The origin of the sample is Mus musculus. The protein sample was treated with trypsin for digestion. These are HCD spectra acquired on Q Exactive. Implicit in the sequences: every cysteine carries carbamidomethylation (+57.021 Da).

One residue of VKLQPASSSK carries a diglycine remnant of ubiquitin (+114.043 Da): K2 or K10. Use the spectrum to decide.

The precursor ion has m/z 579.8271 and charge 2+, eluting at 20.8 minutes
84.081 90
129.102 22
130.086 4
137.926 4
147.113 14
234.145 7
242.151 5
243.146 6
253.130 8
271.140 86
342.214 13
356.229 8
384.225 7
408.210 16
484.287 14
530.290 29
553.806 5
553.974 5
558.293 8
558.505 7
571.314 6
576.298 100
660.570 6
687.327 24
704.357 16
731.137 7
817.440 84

The site that agrees with y4+ at 408.210, y6+ at 576.298 and y8+ at 817.440 is K2 and not K10. With the modification at K2, the peptide reads VK(gg)LQPASSSK.

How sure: very high
Annotation: immonium K-NH3 = 84.081, y1-H2O+ = 129.102, y1-NH3+ = 130.086, y1+ = 147.113, y2+ = 234.145, int LQ = 242.151, b2+ = 342.214, int K(gg)L = 356.229, y4+ = 408.210, int K(gg)LQ = 484.287, y9++ = 530.290, y6-H2O+ = 558.293, prec-NH3++ = 571.314, y6+ = 576.298, y7-NH3+ = 687.327, y7+ = 704.357, y8+ = 817.440